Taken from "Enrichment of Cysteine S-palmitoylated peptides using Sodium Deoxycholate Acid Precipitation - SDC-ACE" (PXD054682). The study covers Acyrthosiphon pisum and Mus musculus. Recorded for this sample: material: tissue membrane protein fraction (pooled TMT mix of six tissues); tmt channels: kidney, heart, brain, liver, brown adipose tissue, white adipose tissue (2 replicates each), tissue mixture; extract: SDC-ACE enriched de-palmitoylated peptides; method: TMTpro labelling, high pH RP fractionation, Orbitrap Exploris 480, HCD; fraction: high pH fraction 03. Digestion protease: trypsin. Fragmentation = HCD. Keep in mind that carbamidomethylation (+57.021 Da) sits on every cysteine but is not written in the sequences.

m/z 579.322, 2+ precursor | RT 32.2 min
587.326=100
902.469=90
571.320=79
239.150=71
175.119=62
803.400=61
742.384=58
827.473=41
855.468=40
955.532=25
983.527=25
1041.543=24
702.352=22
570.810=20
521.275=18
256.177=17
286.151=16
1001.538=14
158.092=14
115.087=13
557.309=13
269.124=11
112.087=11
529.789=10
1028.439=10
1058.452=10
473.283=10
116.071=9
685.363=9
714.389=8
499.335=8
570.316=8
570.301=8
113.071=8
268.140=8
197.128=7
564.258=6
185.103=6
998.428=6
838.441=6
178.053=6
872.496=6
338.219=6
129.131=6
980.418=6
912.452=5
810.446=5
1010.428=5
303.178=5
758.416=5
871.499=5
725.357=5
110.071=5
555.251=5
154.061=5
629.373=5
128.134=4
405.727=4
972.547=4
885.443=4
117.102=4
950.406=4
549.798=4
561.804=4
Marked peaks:
ion	m/z
y1 +R	175.119
y2 +Q	303.178
y4 +GL	473.283
y5 +N	587.326
y6 +D	702.352
y7 +T	803.400
y8 +V	902.469
y9(2+) +R	529.789
b2 +VR	256.177
b5 +VTD	571.320
b6 +N	685.363
b7 +G	742.384
b8 +L	855.468
b9 +Q	983.527
y1-NH3	158.092
y2-NH3	286.151
y5-NH3	570.301
y8-NH3	885.443
y9-NH3	1041.543
y9-NH3(2+)	521.275
b2-NH3	239.150
b3-NH3	338.219
b7-NH3	725.357
b8-NH3	838.441
a7	714.389
a8	827.473
a9	955.532
precursor-H2O(2+)	570.316
precursor-NH3(2+)	570.810
imm. R-NH3	112.087
Best hit: VRVTDNGLQR, 0.99
Mods: none; Molecular formula: C47H84N18O16; Explained intensity: 79%; Cleavages seen: 9 of 9; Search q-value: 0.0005; Taxon: Mus musculus; Neutral mass: 1156.629 Da